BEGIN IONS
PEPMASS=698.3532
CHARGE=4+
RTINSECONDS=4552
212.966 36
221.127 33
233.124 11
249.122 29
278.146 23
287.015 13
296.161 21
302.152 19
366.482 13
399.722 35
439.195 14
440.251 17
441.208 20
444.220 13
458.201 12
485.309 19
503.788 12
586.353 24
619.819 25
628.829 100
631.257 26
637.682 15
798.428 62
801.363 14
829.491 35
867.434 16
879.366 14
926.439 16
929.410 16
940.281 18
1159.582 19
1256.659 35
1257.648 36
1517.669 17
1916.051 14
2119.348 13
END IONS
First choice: FTPETTSDVAAGMLIPPTYPDTPIQK
Est. probability: 0.90
Monoisotopic mass: 2789.3833 Da | Precursor error: +0.1 ppm | Bonds covered: 7 of 25 | Source protein: D-aspartate oxidase (DDO, P31228) | Residues: 38-63 | Organism: Bos taurus | Precursor neutral mass: 2789.384 Da | Order not shown by the fragments: F1-T2, P3-D8, V9-I15, P17-Y19, P20-D21, P23-K26
Assignments:
| m/z | ion |
|---|---|
| 628.829 | y11^2+ |
| 798.428 | y7 |
| 1256.659 | y11 |
| 399.722 | y7^2+ |
| 221.127 | a2 |
| 249.122 | b2 |
| 631.257 | PETTSD internal |
| 619.819 | y11-H2O^2+ |
| 586.353 | y5 |
| 278.146 | PPT-H2O internal |
| 296.161 | PPT internal |
| 485.309 | y4 |
| 302.152 | GML internal |
| 1159.582 | y10 |
| 440.251 | TPIQ internal |
| 879.366 | b8 |

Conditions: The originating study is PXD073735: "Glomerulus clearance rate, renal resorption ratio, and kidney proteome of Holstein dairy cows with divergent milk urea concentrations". The sample originates from Bos taurus. Sample details: strain: German Holstein; material: kidney cortex and medulla; medium: total mixed ration, 15% crude protein. Enzyme: trypsin. The spectra were recorded on Q Exactive HF.